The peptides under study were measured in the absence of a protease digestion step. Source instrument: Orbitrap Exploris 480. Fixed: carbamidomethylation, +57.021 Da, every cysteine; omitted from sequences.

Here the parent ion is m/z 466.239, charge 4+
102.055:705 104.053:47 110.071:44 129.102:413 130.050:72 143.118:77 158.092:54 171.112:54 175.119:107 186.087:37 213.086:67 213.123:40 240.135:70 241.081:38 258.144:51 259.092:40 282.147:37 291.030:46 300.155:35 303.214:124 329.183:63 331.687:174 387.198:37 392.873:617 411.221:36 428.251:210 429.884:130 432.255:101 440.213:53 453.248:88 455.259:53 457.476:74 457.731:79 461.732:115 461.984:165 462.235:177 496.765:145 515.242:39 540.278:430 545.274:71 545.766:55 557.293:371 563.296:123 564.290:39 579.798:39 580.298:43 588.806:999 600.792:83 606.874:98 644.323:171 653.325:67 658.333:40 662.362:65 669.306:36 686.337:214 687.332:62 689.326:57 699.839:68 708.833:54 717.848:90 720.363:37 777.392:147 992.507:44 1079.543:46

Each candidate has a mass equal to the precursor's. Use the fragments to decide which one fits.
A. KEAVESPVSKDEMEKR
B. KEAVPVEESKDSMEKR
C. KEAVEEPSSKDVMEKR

C.

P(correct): 0.99
Fragment annotation:
  102.055 imm(E)
  104.053 imm(M)
  143.118 int AV-CO
  158.092 y1-NH3
  171.112 int AV
  175.119 y1
  240.135 b2-H2O
  241.081 int EE-H2O
  258.144 b2
  259.092 int EE
  282.147 int EAV-H2O
  300.155 int EAV
  303.214 y2
  329.183 b3
  331.687 y5²⁺
  392.873 y10³⁺
  411.221 b4-NH3
  428.251 b4
  432.255 y3
  453.248 y7²⁺
  461.732 precursor-H2O⁴⁺
  461.984 precursor-NH3⁴⁺
  462.235 precursor-NH3⁴⁺ 13C
  496.765 y8²⁺
  515.242 int PSSKD
  540.278 y9²⁺
  557.293 b5
  563.296 y4
  579.798 y10-H2O²⁺
  580.298 y10-NH3²⁺
  588.806 y10²⁺
  600.792 b11²⁺
  644.323 y11-H2O²⁺
  653.325 y11²⁺
  662.362 y5
  669.306 b6-NH3
  686.337 b6
  708.833 y12-H2O²⁺
  717.848 y12²⁺
  777.392 y6
  992.507 y8
  1079.543 y9